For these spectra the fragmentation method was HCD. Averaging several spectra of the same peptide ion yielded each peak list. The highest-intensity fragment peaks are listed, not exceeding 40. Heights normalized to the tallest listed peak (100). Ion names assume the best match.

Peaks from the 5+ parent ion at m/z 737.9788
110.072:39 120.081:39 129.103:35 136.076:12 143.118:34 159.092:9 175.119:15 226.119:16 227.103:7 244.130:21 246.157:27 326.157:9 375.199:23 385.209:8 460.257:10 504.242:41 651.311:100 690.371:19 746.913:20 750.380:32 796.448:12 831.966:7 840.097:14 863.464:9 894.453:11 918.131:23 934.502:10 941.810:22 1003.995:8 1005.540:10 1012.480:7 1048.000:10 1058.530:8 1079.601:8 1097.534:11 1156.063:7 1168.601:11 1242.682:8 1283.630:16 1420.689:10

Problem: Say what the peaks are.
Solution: 651.311 y5, 504.242 y4, 120.081 immonium F, 110.072 immonium H, 143.118 a2, 750.380 y6, 246.157 y2, 375.199 y3, 918.131 b26³⁺, 941.810 b27³⁺, 244.130 internal DK, 746.913 b14²⁺, 690.371 b13²⁺, 1283.630 y11, 175.119 y1, 840.097 b24³⁺, 136.076 immonium Y, 796.448 b15²⁺, 1168.601 y10, 894.453 b25³⁺, 1097.534 y20²⁺, 1048.000 y19²⁺, 934.502 y8, 1420.689 y12, 1005.540 y9, 159.092 immonium W, 326.157 y5²⁺, 863.464 y7, 1242.682 b12, 1058.530 y29³⁺, 385.209 b4, 831.966 b16²⁺, 1012.480 y18²⁺, 227.103 internal PE

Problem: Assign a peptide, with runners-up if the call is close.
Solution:
1. VAVDKPEVAGLYHLVAGGTTTWHDYAALVFEEAR (confidence 0.99)

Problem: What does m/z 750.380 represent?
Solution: At m/z 750.380: y6, corresponding to the last 6 residues (VFEEAR), charge 1+.

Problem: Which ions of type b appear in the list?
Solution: b4, b12, b13, b14, b15, b16, b24, b25, b26 and b27.

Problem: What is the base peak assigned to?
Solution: m/z 651.311 is y5: the last 5 residues (FEEAR), charge 1+.